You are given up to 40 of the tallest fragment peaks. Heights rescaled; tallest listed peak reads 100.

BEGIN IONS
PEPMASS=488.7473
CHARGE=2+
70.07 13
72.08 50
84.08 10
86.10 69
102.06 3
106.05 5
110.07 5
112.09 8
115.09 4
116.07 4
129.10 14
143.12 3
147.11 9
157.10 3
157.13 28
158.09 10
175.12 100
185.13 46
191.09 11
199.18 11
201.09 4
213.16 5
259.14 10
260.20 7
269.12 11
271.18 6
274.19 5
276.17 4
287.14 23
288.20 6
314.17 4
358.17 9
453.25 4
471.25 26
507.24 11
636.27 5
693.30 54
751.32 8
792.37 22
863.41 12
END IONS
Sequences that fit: {"LAVGEAC[Carbamidomethyl]TR": "99%"}
Monoisotopic mass: 975.4808 Da | Mass error: -0.7 ppm | Protein: Serine-protein kinase RsbW (rsbW2, A0ABY3Z1J7) | Protein's organism: Streptomyces rimosus | Residues whose order the peaks leave open: A6-C7
Annotated peaks: imm V 72.08, imm L/I 86.10, imm E 102.06, imm R-NH3 112.09, int. VG-CO 129.10, int. VG 157.10, a2 157.13, y1-NH3 158.09, y1 175.12, b2 185.13, int. EA 201.09, y2-NH3 259.14, y2 276.17, y4 507.24, y5 636.27, y6 693.30, y7 792.37, y8 863.41

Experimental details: The sample was obtained from Streptomyces rimosus subsp. rimosus. Sample conditions: material: cells. enzyme=trypsin. The measurements were made on Q Exactive HF. Note that fragments of known charge are reported as if singly charged.